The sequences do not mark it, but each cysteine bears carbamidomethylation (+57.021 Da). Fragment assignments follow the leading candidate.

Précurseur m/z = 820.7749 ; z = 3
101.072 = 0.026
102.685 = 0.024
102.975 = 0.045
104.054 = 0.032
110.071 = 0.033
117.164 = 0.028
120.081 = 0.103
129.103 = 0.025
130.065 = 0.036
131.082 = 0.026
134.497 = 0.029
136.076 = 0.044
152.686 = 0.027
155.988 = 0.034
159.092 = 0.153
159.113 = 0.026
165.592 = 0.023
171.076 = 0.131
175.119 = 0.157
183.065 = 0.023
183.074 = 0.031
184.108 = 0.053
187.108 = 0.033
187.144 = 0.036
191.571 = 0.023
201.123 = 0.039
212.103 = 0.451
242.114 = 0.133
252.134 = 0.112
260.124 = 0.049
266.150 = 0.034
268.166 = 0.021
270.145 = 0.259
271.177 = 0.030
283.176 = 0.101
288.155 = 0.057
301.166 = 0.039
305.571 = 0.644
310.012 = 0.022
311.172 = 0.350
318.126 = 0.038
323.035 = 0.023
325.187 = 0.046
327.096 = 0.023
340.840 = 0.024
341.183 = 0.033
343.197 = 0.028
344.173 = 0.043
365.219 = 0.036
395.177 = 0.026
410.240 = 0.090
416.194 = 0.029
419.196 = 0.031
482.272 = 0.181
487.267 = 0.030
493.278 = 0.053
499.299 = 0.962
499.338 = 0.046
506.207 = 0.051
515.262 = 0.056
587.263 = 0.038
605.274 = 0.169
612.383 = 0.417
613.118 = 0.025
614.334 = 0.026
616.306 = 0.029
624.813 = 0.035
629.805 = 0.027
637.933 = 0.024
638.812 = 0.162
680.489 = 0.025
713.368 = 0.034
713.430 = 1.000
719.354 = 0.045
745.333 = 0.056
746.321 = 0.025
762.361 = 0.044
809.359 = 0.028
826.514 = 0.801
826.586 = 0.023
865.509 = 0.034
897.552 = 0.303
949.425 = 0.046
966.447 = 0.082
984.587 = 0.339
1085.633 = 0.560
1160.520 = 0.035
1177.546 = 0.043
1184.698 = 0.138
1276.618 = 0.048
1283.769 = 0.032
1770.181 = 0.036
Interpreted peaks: 175.119 (y1) | 499.299 (y4) | 612.383 (y5) | 713.430 (y6) | 826.514 (y7) | 897.552 (y8) | 984.587 (y9) | 1085.633 (y10) | 1184.698 (y11) | 1283.769 (y12) | 187.108 (b2) | 288.155 (b3) | 419.196 (b4) | 605.274 (b5) | 762.361 (b6) | 966.447 (b8) | 1177.546 (b10) | 1276.618 (b11) | 638.812 (b11²⁺) | 271.177 (y2-NH3) | 482.272 (y4-NH3) | 270.145 (b3-H2O) | 587.263 (b5-H2O) | 745.333 (b6-NH3) | 949.425 (b8-NH3) | 1160.520 (b10-NH3) | 629.805 (b11-H2O²⁺) | 159.113 (a2) | 184.108 (internal PN-CO) | 201.123 (internal VT) | 212.103 (internal PN) | 242.114 (internal TSA-H2O) | 260.124 (internal TSA) | 311.172 (internal PNV) | 318.126 (internal MW) | 325.187 (internal LPN) | 344.173 (internal WR(cit)) | 410.240 (internal PNVV) | 416.194 (internal GFPN) | 506.207 (internal STMW) | 104.054 (imm M) | 120.081 (imm F) | 159.092 (imm W)
Peptide call: VSTMWR(cit)GFPNVVTSAITLPNIR
Estimated probability: 0.90
Next best: none found
Mass error: +1.4 ppm
Matched intensity: 76%
Backbone bonds with an ion: 16 of 21
Taxon: Mus musculus
Order taken from the database: V1-S2, G7-F8, P9-N10, P19-I21

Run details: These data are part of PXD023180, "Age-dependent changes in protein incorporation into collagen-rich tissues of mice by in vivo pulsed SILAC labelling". Derived from Mus musculus. Digestion protease: trypsin. Fragmentation by HCD.